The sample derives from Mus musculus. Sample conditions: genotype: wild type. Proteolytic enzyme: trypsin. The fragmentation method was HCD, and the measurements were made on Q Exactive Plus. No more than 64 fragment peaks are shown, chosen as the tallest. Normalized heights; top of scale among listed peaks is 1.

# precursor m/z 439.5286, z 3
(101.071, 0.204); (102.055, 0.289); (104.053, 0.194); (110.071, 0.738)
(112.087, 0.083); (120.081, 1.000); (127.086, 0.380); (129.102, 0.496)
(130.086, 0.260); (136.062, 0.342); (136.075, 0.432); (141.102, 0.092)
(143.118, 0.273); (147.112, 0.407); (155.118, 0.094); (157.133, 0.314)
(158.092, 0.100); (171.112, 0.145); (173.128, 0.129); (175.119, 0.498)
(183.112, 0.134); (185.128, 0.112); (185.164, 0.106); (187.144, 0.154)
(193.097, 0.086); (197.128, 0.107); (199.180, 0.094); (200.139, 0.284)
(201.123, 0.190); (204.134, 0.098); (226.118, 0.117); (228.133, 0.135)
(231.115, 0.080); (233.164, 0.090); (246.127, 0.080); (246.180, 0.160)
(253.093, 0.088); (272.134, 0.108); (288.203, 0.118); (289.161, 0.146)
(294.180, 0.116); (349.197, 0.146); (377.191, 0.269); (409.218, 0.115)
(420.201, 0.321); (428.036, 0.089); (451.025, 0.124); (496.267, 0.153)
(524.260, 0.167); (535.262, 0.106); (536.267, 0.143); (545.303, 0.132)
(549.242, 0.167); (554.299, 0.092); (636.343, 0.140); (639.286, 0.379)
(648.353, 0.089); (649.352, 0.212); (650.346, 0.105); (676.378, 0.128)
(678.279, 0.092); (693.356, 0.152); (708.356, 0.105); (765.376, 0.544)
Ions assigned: 175.119 is y1 +R, 289.161 is y2 +N, 420.201 is y3 +M, 549.242 is y4 +E, 678.279 is y5 +E, 377.191 is b3 +RGY, 524.260 is b4 +F, 639.286 is b5 +D, 158.092 is y1-NH3, 272.134 is y2-NH3, 349.197 is a3, 496.267 is a4, 102.055 is immonium E, 104.053 is immonium M, 112.087 is immonium R-NH3, 120.081 is immonium F, 136.075 is immonium Y
Call: RGYFDEEMNR - very high
Theoretical neutral mass: 1315.5615 Da
Matched intensity: 35%
Bond coverage: 7 of 9
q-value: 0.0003
Species: Mus musculus
Precursor neutral mass: 1315.564 Da